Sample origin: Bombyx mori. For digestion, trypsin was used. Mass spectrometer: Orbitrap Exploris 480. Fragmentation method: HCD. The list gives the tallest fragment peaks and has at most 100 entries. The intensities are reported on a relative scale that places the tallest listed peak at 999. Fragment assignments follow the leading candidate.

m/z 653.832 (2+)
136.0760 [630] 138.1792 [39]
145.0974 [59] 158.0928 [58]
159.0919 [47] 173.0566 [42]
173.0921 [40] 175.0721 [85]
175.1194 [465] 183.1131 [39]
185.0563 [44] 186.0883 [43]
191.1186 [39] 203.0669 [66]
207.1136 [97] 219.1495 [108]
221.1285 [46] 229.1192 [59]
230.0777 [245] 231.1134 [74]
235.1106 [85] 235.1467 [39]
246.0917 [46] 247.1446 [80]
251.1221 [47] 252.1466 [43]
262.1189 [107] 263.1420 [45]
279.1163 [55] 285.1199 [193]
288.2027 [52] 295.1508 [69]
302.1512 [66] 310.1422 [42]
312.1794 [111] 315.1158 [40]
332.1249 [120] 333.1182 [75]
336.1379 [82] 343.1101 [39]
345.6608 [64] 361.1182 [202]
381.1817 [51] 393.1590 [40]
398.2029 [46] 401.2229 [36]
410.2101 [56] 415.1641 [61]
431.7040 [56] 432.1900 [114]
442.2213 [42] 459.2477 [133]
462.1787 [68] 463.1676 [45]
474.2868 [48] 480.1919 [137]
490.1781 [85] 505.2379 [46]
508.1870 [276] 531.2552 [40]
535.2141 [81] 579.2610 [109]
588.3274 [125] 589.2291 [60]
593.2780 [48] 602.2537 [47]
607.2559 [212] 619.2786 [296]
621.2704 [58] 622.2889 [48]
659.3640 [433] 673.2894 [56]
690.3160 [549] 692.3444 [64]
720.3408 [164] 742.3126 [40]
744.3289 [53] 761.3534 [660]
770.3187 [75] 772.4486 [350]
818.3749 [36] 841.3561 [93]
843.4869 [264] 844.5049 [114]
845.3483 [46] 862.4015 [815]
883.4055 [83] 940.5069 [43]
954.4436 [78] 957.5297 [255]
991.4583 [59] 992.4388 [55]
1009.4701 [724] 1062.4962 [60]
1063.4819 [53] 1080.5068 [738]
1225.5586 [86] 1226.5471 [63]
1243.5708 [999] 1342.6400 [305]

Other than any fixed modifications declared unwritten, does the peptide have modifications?
The answer is no.

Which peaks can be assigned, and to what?
175.1194 (y1) | 288.2027 (y2) | 474.2868 (y3) | 588.3274 (y4) | 659.3640 (y5) | 772.4486 (y6) | 843.4869 (y7) | 957.5297 (y8) | 203.0669 (b2) | 535.2141 (b5) | 158.0928 (y1-17) | 940.5069 (y8-17) | 185.0563 (b2-18) | 332.1249 (b3-18) | 175.0721 (a2) | 159.0919 (imm(W))

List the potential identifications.
DSFNALANWLR
Probability: 0.99

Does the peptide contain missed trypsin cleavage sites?
No site was missed.